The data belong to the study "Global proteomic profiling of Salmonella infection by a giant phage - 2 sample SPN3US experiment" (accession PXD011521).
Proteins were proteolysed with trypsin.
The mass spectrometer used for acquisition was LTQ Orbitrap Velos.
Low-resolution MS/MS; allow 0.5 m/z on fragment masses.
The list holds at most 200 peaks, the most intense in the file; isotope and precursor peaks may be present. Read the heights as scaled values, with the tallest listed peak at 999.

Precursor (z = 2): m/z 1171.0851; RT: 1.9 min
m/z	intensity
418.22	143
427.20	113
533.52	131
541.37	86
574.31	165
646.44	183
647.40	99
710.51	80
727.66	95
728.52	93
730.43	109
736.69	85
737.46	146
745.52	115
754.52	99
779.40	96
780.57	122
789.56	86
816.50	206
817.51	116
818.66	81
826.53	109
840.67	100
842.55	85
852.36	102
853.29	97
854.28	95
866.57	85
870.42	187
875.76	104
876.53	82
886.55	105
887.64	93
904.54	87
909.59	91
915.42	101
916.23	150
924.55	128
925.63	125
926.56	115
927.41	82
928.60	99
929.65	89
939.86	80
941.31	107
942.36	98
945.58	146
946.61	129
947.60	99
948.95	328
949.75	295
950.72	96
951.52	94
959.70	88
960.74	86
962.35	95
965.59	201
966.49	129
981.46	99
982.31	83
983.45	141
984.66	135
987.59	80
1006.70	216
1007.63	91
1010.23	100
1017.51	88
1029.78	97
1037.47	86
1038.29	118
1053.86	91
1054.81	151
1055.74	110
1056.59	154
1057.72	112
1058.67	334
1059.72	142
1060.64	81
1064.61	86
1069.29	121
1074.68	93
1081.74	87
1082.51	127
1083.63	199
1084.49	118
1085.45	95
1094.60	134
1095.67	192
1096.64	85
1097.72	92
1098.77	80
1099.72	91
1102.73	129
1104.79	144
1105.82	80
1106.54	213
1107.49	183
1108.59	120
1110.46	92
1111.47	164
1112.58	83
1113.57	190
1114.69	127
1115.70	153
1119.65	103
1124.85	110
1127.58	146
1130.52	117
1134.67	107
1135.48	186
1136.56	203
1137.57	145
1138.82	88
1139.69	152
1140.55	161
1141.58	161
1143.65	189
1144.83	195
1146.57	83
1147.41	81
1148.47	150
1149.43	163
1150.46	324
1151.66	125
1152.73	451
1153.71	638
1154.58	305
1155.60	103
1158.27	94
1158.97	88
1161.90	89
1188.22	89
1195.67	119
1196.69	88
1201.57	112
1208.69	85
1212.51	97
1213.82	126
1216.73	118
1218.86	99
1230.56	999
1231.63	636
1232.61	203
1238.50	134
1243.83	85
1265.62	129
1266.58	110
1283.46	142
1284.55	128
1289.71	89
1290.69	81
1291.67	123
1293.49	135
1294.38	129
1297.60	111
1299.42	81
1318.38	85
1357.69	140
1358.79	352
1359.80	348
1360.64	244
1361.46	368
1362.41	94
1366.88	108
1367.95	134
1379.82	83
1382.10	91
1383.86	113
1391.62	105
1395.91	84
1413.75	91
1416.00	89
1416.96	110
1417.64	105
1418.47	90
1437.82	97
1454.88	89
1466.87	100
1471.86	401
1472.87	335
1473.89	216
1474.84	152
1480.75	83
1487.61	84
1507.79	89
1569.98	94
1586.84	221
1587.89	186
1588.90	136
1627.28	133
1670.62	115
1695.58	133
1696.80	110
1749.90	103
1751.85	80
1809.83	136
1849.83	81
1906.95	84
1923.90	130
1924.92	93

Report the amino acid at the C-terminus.
Lysine [K].

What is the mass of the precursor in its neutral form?
The calculation (m/z − 1.00728) × 2 returns 2340.156 Da.

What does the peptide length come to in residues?
The peptide has 21 residues.

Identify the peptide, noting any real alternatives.
ETVDFYDLKGDLEAVLDLTGK (prob. 99%)

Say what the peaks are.
1230.56 [y12]; 1231.63 [y12 isotope]; 1471.86 [y14]; 1358.79 [y13]; 1359.80 [y13 isotope]; 1472.87 [y14 isotope]; 1058.67 [y10]; 948.95 [y17²⁺]; 1150.46 [b10-H2O]; 1586.84 [y15]; 816.50 [y8]; 870.42 [b7]; 1587.89 [y15 isotope]; 646.44 [y6]; 574.31 [b5-H2O]; 1111.47 [b9]; 945.58 [y9]; 418.22 [y4]; 1059.72 [y10 isotope]; 983.45 [b8]; 1094.60 [b9-NH3]; 1923.90 [b17]; 1265.62 [b11-H2O]; 1151.66 [b10-H2O isotope]; 817.51 [y8 isotope]; 745.52 [y7]; 427.20 [b4-H2O]; 1749.90 [y16]; 852.36 [b7-H2O]; 647.40 [y6 isotope]; 1924.92 [b17 isotope]; 1454.88 [y14-NH3]; 1906.95 [b17-NH3]; 1112.58 [b9 isotope]; 939.86 [y17-H2O²⁺]

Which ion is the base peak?
The signal at m/z 1230.56 is annotated y12: the last 12 residues (GDLEAVLDLTGK), charge 1+.

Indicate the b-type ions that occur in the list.
b7, b8, b9 and b17.

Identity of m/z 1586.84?
The peak at m/z 1586.84 comes from y15, that is, the last 15 residues (DLKGDLEAVLDLTGK), charge 1+.

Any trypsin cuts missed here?
The count is 1, after K9.